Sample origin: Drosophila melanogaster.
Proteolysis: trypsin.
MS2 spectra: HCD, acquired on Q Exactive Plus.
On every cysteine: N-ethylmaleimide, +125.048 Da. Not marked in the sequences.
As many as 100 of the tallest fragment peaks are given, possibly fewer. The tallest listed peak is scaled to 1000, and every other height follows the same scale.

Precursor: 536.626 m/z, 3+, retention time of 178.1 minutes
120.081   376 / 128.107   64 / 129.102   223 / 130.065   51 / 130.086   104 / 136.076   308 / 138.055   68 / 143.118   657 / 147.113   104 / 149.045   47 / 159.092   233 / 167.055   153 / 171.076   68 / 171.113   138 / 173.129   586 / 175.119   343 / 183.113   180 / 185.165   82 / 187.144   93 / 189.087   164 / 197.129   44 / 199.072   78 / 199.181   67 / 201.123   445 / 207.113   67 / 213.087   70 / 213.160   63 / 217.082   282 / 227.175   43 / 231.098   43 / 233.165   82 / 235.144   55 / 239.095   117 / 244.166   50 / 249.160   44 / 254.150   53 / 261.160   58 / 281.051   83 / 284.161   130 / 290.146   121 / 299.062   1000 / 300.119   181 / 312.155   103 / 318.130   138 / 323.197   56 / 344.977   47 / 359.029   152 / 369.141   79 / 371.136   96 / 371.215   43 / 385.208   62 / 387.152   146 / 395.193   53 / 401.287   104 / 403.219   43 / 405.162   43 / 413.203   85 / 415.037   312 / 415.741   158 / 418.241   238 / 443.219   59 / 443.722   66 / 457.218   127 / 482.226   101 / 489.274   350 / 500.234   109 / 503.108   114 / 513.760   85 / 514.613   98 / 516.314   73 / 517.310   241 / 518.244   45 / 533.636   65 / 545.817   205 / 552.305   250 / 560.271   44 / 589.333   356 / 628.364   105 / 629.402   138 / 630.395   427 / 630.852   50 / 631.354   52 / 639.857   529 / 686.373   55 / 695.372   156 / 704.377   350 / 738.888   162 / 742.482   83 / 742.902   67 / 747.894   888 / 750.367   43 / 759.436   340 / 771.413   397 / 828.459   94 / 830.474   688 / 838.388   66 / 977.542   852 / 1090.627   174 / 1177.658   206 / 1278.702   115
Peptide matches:
1. ISETSLFAELVKDR - very strong
Modifications: none | Elemental formula: C71H118N18O24 | Explained intensity: 59% | Bond coverage: 13 of 13 | From protein: Cyclin-dependent kinase 12 (Cdk12, Q9VP22) | Taxon: Drosophila melanogaster | Precursor neutral mass: 1606.856 Da
Annotated peaks:
- imm. F, 120.081
- int. TS-H2O, 171.076
- a2, 173.129
- y1, 175.119
- b2-H2O, 183.113
- int. LV-CO, 185.165
- int. TS, 189.087
- int. SE-H2O, 199.072
- b2, 201.123
- int. ET-H2O, 213.087
- int. LV, 213.160
- int. SE, 217.082
- int. ET, 231.098
- int. LF-CO, 233.165
- int. LF, 261.160
- y2, 290.146
- int. SET-H2O, 300.119
- b3-H2O, 312.155
- int. SET, 318.130
- y6-H2O 2+, 371.215
- int. SETS, 405.162
- b4-H2O, 413.203
- y7 2+, 415.741
- y3, 418.241
- y8 2+, 489.274
- b5-H2O, 500.234
- y4, 517.310
- b5, 518.244
- y9 2+, 545.817
- y10 2+, 589.333
- y5, 630.395
- y11-H2O 2+, 630.852
- y11-H2O 2+ 13C, 631.354
- y11 2+, 639.857
- y12-H2O 2+, 695.372
- y12 2+, 704.377
- y13-H2O 2+, 738.888
- y13 2+, 747.894
- y6, 759.436
- y7, 830.474
- y8, 977.542
- y9, 1090.627
- y10, 1177.658
- y11, 1278.702